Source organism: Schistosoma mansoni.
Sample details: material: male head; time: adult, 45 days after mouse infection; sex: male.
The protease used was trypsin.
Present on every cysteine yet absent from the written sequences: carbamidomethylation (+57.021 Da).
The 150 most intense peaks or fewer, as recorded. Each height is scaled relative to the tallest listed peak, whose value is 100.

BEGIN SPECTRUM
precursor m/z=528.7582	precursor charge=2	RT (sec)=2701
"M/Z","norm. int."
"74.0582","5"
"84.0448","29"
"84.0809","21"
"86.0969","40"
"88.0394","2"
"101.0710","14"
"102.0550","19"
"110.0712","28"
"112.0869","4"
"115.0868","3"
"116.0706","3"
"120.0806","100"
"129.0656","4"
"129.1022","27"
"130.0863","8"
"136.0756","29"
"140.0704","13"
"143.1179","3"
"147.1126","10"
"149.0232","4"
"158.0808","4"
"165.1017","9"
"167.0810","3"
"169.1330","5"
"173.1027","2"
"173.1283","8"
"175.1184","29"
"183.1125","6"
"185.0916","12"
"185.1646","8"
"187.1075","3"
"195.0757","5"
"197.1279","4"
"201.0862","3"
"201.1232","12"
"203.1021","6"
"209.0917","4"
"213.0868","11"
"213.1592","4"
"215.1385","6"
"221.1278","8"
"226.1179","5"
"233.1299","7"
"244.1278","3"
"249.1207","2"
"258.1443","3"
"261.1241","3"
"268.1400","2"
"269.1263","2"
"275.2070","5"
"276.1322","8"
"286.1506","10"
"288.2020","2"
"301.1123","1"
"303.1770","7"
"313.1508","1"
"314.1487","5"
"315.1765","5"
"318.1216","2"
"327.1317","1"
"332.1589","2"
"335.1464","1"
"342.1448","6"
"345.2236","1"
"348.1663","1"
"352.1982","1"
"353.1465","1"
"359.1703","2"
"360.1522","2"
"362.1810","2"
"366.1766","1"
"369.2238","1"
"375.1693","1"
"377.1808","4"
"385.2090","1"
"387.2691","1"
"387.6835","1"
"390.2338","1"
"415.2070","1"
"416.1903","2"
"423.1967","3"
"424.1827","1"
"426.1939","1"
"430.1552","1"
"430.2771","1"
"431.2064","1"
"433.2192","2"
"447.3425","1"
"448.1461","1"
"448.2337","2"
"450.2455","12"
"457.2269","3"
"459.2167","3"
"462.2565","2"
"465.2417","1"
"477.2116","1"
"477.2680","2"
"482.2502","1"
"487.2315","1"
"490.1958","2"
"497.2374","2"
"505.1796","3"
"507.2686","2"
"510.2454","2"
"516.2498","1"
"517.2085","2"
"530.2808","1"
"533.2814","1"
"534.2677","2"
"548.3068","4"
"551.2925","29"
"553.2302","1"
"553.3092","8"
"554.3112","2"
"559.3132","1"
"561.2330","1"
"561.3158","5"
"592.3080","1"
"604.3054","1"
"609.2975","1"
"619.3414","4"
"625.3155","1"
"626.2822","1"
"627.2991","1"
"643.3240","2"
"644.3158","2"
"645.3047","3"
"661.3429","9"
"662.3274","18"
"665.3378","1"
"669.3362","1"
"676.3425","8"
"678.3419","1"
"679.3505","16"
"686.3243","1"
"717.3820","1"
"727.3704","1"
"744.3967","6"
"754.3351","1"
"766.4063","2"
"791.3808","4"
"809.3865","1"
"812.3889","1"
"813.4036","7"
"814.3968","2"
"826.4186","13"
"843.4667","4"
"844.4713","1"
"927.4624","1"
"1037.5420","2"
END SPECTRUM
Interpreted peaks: 175.1184 [y1 +R], 303.1770 [y2 +Q], 450.2455 [y3 +F], 551.2925 [y4 +T], 679.3505 [y5 +Q], 826.4186 [y6 +F], 927.4624 [y7 +T], 754.3351 [b6], 286.1506 [y2-NH3], 433.2192 [y3-NH3], 533.2814 [y4-H2O], 534.2677 [y4-NH3], 661.3429 [y5-H2O], 662.3274 [y5-NH3], 809.3865 [y6-NH3], 213.0868 [b2-H2O], 360.1522 [b3-H2O], 102.0550 [a1], 203.1021 [a2], 359.1703 [int(TFQ-H2O)], 377.1808 [int(TFQ)], 84.0448 [imm E-H2O], 101.0710 [imm Q], 112.0869 [imm R-NH3], 120.0806 [imm F]
Interpretation: ETFQTFQR
Match confidence: 99%
PTMs: none
Formula: C47H69N13O15
Intensity explained: 40%
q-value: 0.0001
Stretches of unproven order: none